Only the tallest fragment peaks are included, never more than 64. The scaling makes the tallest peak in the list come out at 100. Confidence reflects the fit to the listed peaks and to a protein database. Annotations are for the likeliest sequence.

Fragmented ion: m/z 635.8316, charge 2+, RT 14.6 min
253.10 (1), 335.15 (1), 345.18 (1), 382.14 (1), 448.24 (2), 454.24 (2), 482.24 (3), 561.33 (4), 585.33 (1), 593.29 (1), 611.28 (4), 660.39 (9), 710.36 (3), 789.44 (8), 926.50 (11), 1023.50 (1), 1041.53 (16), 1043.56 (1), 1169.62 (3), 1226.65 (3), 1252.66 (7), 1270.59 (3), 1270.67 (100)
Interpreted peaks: 335.15 [y2 +C(cam)R] | 448.24 [y3 +I] | 561.33 [y4 +L] | 660.39 [y5 +V] | 789.44 [y6 +E] | 926.50 [y7 +H] | 1041.53 [y8 +D] | 1169.62 [y9 +K] | 345.18 [b3 +TKD] | 482.24 [b4 +H] | 611.28 [b5 +E] | 710.36 [b6 +V] | 454.24 [a4] | 1270.67 [parent] | 382.14 [internal DHE]
Putative peptide: TKDHEVLIC(cam)R
Certainty: 99%
Other possibilities: none in contention
Calculated mass: 1269.6500 Da; Mass error: -1.0 ppm; Backbone bonds with an ion: 8 of 9; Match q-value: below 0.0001; Order taken from the database: C9-R10

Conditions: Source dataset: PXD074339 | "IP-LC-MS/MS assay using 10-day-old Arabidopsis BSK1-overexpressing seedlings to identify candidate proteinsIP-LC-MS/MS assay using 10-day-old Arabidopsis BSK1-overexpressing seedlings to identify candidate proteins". Organism: Arabidopsis thaliana. Sample details: material: seedlings; time: 10 days; extract: anti-GFP immunoprecipitation. Digested with trypsin. Acquired on timsTOF Pro with CID.